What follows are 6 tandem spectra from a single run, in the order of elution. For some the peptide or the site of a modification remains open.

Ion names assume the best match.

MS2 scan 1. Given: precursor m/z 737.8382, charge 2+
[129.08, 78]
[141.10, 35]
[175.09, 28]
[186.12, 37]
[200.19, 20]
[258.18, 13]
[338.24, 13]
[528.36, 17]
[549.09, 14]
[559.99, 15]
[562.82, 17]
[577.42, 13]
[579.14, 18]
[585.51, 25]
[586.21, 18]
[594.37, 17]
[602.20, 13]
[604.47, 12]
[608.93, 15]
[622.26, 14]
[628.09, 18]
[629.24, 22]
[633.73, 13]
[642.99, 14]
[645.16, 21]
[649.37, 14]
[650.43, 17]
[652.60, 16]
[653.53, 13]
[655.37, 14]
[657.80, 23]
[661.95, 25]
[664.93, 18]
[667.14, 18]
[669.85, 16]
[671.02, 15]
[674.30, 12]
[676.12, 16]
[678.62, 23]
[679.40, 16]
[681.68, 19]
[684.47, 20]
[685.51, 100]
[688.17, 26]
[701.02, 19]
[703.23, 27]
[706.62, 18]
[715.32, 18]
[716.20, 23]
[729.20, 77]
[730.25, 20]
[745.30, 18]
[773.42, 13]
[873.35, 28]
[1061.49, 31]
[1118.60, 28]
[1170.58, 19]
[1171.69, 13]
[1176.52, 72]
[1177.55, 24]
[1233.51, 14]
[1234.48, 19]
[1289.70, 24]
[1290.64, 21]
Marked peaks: no assignments
Peptide call: unknown

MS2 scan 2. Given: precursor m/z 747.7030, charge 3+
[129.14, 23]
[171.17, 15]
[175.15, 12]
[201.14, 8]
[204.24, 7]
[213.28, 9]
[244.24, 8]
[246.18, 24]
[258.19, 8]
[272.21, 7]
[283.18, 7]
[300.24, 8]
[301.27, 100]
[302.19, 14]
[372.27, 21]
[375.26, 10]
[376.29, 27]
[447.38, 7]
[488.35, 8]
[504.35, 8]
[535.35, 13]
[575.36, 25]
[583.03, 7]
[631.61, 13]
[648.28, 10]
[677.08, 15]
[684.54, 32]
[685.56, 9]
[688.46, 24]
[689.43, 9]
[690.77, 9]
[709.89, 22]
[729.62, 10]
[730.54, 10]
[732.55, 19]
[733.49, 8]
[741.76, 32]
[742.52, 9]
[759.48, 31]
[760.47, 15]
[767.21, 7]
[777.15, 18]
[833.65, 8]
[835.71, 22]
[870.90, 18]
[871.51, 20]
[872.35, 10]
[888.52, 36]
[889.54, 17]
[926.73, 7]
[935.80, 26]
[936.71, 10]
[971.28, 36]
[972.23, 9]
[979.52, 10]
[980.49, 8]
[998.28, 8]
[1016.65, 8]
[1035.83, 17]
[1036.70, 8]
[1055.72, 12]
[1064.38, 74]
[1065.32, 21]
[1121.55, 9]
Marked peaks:
- y1, 175.15
- y2, 246.18
- y3, 375.26
- y4, 504.35
- y5, 575.36
- y6, 688.46
- y7, 759.48
- y8, 888.52
- y9, 1016.65
- y12++, 631.61
- y14++, 767.21
- y15++, 835.71
- y16++, 870.90
- y17++, 935.80
- y18++, 971.28
- y19++, 1035.83
- y19+++, 690.77
- y20++, 1064.38
- y20+++, 709.89
- b2, 171.17
- b3, 300.24
- b9, 979.52
- b13++, 677.08
- b15++, 777.15
- b16++, 833.65
- b19++, 998.28
- y17-H2O++, 926.73
- b3-NH3, 283.18
- b14-H2O++, 732.55
- a3, 272.21
- y6 M+1, 689.43
- y7 M+1, 760.47
- y8 M+1, 889.54
- b9 M+1, 980.49
Peptide call: IGEAEAHRDSGTKEALAEEAR at M+1
Confidence: almost certain
Alternatives: n/a
Matched intensity: 55%
Protein match: Band 7 domain-containing protein (A0A913XN71)

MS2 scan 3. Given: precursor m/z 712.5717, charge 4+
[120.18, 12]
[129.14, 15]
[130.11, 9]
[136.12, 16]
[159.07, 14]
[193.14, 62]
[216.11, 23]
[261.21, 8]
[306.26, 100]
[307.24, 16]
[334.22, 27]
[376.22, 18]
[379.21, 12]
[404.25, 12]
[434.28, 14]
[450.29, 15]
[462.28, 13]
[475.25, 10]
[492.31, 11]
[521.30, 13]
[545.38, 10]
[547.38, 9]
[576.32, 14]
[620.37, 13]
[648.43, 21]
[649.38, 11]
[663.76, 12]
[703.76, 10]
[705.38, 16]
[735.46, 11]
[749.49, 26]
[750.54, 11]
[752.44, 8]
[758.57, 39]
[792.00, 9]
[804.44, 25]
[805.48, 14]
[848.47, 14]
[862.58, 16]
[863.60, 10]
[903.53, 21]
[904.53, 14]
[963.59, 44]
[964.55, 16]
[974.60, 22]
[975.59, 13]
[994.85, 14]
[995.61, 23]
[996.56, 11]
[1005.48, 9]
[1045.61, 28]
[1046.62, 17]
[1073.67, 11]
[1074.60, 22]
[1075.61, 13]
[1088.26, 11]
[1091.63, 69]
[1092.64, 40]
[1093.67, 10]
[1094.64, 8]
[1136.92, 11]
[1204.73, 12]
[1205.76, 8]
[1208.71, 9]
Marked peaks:
- y4, 492.31
- y5, 620.37
- y6, 735.46
- y7, 848.47
- y8, 995.61
- y19++, 1088.26
- y20++, 1136.92
- y21+++, 792.00
- b2, 404.25
- b4, 576.32
- y1-H2O, 129.14
- a2, 376.22
- b3 or y4-NH3, 475.25
- imm. F, 120.18
- imm. W, 159.07
- y8 M+1, 996.56
Peptide call: [Carbamidomethyl]-C[Carbamidomethyl]WATPSSDSGDKEQFVFIDKGC[Carbamidomethyl]QK
Confidence: more likely than not
Alternatives: n/a

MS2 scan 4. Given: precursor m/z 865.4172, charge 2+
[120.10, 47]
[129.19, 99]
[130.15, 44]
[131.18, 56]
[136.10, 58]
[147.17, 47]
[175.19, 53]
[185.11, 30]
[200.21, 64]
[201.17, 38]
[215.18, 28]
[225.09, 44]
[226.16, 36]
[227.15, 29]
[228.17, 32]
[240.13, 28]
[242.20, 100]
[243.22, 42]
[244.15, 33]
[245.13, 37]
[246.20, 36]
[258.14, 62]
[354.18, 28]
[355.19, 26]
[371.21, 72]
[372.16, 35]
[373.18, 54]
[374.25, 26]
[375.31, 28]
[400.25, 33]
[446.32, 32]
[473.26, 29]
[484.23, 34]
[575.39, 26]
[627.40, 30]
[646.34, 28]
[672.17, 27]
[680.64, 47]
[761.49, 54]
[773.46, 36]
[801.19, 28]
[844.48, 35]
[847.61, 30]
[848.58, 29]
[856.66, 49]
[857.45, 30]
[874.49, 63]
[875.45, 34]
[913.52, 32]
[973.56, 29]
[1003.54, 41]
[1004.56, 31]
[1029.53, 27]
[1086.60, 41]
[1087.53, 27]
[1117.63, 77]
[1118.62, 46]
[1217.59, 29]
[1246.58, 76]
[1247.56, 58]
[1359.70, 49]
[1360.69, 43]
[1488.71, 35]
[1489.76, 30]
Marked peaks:
- y1, 175.19
- y3, 375.31
- y4, 446.32
- y5, 575.39
- y6, 761.49
- y7, 874.49
- y8, 1003.54
- y9, 1117.63
- y10, 1246.58
- y11, 1359.70
- y11++, 680.64
- y12, 1488.71
- b2, 242.20
- b3, 371.21
- b4, 484.23
- y2-H2O, 228.17
- b3-NH3, 354.18
- precursor-H2O++, 856.66
- y7 M+1, 875.45
- y8 M+1, 1004.56
- y9 M+1, 1118.62
- y10 M+1, 1247.56
- y11 M+1, 1360.69
- y12 M+1, 1489.76
Peptide call: LQELENELE[Carbamidomethyl]EAEAR
Confidence: more likely than not
Alternatives: LQELENELEE[Carbamidomethyl]AEAR (less likely)

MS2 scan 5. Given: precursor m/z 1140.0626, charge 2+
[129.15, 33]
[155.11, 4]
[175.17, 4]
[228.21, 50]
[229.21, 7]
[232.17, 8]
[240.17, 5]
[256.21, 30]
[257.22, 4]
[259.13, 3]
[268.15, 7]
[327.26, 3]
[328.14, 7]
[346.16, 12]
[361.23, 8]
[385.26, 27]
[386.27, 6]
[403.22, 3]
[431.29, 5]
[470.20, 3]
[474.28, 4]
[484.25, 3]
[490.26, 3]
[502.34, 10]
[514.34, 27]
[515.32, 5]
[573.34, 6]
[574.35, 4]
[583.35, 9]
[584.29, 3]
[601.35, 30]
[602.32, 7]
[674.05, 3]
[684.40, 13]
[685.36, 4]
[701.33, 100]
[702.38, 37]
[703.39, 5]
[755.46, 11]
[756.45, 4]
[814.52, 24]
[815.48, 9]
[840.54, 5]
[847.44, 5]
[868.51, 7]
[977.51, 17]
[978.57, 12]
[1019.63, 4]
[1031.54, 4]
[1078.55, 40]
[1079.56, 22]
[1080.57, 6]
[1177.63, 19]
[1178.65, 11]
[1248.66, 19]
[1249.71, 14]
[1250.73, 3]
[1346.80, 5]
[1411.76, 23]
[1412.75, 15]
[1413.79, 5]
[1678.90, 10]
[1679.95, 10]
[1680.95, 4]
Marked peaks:
- y1, 175.17
- y2, 232.17
- y3, 361.23
- y4, 490.26
- y6, 701.33
- y7, 814.52
- y8, 977.51
- y9, 1078.55
- y10, 1177.63
- y11, 1248.66
- y12, 1411.76
- y15, 1678.90
- b2, 256.21
- b3, 385.26
- b4, 514.34
- b5, 601.35
- b7, 755.46
- b8, 868.51
- b9, 1031.54
- y6-NH3, 684.40
- b5-H2O, 583.35
- a1, 129.15
- a2, 228.21
- a5, 573.34
- a8, 840.54
- b3 M+1, 386.27
- b4 M+1, 515.32
- b5 M+1, 602.32
- y6-NH3 M+1, 685.36
- y6 M+1, 702.38
- b7 M+1, 756.45
- y7 M+1, 815.48
- y8 M+1, 978.57
- y9 M+1, 1079.56
- y10 M+1, 1178.65
- y11 M+1, 1249.71
- y12 M+1, 1412.75
- y15 M+1, 1679.95
Peptide call: [Carbamidomethyl]-VVEESPGIYAVTYIPNEEGR
Confidence: more likely than not
Alternatives: n/a

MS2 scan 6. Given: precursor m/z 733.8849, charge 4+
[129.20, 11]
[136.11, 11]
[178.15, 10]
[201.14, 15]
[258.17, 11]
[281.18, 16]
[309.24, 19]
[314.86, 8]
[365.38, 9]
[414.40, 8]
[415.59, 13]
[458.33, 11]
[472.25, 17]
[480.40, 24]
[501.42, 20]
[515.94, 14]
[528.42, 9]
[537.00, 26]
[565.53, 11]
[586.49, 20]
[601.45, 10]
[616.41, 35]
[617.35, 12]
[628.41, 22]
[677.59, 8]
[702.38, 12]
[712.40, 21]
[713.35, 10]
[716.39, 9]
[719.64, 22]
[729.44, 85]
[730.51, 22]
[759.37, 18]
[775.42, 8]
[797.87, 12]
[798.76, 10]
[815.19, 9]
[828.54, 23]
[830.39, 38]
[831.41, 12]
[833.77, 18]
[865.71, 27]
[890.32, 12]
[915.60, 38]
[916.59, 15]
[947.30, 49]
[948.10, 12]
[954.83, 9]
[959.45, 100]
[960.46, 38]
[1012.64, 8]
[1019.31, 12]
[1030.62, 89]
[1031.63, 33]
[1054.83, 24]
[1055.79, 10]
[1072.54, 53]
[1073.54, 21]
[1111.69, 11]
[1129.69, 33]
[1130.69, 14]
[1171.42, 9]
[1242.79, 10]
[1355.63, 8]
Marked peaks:
- y13++, 797.87
- y14++, 833.77
- y15++, 890.32
- y16++, 954.83
- y17++, 1019.31
- y18++, 1054.83
- b6, 712.40
- b17++, 959.45
- b22-H2O++, 1242.79
- a1, 129.20
- a2, 258.17
- precursor-H2O++++, 729.44
- imm. Y, 136.11
Peptide call: [Carbamidomethyl]-VEQINAIAEELASLEYSKIDEVQKR
Confidence: less likely
Alternatives: n/a

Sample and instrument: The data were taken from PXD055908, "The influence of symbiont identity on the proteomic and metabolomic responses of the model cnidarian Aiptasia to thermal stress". In terms of species, the sample is from Exaiptasia diaphana. Recorded for this sample: material: host tissue fraction (symbionts removed). Protease for the digest: trypsin. Instrument: Orbitrap Fusion Lumos; fragmentation: HCD. MS2 resolution: low (0.5 m/z tolerance).